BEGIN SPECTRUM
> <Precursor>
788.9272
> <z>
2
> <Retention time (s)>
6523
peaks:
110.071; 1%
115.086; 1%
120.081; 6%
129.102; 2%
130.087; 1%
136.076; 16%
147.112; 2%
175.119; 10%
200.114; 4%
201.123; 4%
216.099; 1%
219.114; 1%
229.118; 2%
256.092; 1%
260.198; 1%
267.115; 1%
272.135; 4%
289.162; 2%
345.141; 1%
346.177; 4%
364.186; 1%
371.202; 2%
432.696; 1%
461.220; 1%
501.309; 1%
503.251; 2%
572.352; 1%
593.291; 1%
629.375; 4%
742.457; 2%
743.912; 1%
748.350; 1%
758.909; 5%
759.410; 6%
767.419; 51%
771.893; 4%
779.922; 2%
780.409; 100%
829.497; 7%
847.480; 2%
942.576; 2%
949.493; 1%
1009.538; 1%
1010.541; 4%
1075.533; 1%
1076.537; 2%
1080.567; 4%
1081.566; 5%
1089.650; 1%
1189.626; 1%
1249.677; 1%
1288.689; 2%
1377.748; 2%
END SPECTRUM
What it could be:
* [Carbamyl]-RQC[Carbamidomethyl]FLSLGALVNR 90%
Modified residues: carbamylation on the N-terminus and carbamidomethylation on C3
Calculated monoisotopic mass: 1575.8304 Da
Mass error: +6.0 ppm
Share of listed intensity explained: 56%
Bonds covered: 12 of 12
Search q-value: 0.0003
Source protein: Vitellogenin (NEMVEDRAFT_v1g205229, A7S177)
Species: Nematostella vectensis
Precursor neutral mass: 1575.840 Da
Fragment assignments: 120.081 imm(F), 175.119 y1, 200.114 b1, 201.123 internal-LS, 272.135 y2-17, 289.162 y2, 371.202 y3-17, 501.309 y4, 503.251 b8^2, 572.352 y5, 629.375 y6, 742.457 y7, 748.350 b5, 779.922 precursor-18^2, 780.409 precursor-17^2, 829.497 y8, 942.576 y9, 1076.537 b9, 1089.650 y10, 1189.626 b10, 1249.677 y11, 1288.689 b11, 1377.748 y12

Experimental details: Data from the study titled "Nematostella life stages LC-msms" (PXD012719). Derived from Nematostella vectensis. Digest: trypsin. Precursors were fragmented using HCD; instrument: Q Exactive.